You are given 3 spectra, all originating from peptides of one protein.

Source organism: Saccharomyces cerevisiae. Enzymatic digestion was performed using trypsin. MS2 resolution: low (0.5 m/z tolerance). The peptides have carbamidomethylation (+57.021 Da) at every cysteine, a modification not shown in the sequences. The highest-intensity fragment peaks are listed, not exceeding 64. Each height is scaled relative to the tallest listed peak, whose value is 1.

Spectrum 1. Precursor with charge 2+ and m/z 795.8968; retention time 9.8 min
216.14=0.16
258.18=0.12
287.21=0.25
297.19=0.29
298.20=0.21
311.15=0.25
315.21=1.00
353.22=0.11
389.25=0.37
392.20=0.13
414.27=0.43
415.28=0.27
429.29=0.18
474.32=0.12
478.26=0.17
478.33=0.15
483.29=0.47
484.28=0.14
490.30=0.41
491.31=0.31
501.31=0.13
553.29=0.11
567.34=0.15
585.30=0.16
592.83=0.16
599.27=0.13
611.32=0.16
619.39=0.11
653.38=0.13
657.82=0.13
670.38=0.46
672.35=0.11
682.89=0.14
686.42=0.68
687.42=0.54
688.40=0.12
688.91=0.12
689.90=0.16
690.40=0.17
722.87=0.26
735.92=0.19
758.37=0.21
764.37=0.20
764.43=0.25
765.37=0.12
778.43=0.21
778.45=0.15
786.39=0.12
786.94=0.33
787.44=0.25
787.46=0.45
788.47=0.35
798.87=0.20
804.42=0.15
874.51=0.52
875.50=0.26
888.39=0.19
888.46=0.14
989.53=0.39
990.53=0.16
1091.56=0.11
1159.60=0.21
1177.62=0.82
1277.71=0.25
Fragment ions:
- 315.21: b_3
- 1177.62: y_11
- 686.42: y_6
- 874.51: y_8
- 483.29: b_5-H2O
- 787.46: y_7
- 414.27: b_4
- 490.30: y_4
- 989.53: y_9
- 389.25: y_3
- 786.94: prec-H2O++
- 297.19: b_3-H2O
- 875.50: y_8 13C
- 287.21: a_3
- 1159.60: y_11-H2O
- 888.39: b_9-NH3
- 216.14: b_2
- 585.30: b_6-NH3
- 990.53: y_9 13C
- 804.42: b_8
- 501.31: b_5
- 258.18: y_2-NH3
- 786.39: b_8-H2O
ID: NTVVSTDSTPVTNQK
Probability: 90%
Competing matches: none close

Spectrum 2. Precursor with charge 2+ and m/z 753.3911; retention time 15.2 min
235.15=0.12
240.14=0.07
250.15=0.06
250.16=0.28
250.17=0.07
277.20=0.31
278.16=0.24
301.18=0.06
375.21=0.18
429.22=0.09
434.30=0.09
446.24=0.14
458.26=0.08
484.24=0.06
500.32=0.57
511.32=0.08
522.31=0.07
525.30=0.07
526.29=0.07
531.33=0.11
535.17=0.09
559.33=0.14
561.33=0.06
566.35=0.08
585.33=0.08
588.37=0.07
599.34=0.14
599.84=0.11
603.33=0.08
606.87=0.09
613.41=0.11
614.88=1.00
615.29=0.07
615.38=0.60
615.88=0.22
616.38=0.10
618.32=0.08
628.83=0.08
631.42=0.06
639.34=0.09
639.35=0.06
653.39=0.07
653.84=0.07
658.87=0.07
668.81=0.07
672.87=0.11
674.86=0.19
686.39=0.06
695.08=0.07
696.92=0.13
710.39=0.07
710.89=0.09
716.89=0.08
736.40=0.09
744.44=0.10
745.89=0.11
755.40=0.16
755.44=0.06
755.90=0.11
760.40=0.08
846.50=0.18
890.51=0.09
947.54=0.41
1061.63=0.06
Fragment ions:
- 614.88: y_11++
- 500.32: y_4
- 947.54: y_8
- 250.16: a_2
- 278.16: b_2
- 375.21: b_3
- 446.24: b_4
- 559.33: b_5
- 599.34: b_6-NH3
- 531.33: a_5
- 613.41: y_5
- 744.44: prec-H2O++
- 429.22: b_4-NH3
- 890.51: y_7
- 566.35: y_10++
- 588.37: a_6
- 710.39: y_6-NH3
ID: NYPAIGYNLPQQK
Probability: 99%
Competing matches: none close

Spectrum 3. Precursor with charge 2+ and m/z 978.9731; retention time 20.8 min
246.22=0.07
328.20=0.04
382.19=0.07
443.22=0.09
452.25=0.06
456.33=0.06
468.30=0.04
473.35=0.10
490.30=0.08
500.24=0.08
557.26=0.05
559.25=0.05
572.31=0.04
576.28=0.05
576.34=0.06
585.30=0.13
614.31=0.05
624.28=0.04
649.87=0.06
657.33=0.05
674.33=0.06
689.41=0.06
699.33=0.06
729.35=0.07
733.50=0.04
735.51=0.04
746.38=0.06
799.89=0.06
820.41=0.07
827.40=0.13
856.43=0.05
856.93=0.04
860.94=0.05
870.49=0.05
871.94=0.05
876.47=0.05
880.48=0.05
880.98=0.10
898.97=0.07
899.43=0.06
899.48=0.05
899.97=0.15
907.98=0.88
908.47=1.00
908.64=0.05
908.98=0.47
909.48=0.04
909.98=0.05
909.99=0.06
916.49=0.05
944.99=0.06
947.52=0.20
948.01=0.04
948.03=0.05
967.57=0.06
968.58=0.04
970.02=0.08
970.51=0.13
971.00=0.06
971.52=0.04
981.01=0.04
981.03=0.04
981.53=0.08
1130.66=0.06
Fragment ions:
- 907.98: y_16++
- 827.40: b_9
- 585.30: b_6
- 473.35: y_4
- 246.22: y_2
- 967.57: y_8
- 452.25: b_5-H2O
- 456.33: y_4-NH3
- 699.33: b_8
- 1130.66: y_9
- 880.48: y_7
- 557.26: a_6
- 614.31: a_7
- 624.28: b_7-H2O
- 968.58: y_8 13C
- 733.50: y_6
ID: AAPTEDGGQYSM(ox)FLNLVK
Probability: 99%
Competing matches: none close

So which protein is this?
Cysteine proteinase 1, mitochondrial (LAP3, Q01532).

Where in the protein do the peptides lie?
NTVVSTDSTPVTNQK (83-97), AAPTEDGGQYSMFLNLVK (165-182), NYPAIGYNLPQQK (373-385).

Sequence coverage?
46 of the 483 residues, or 10%.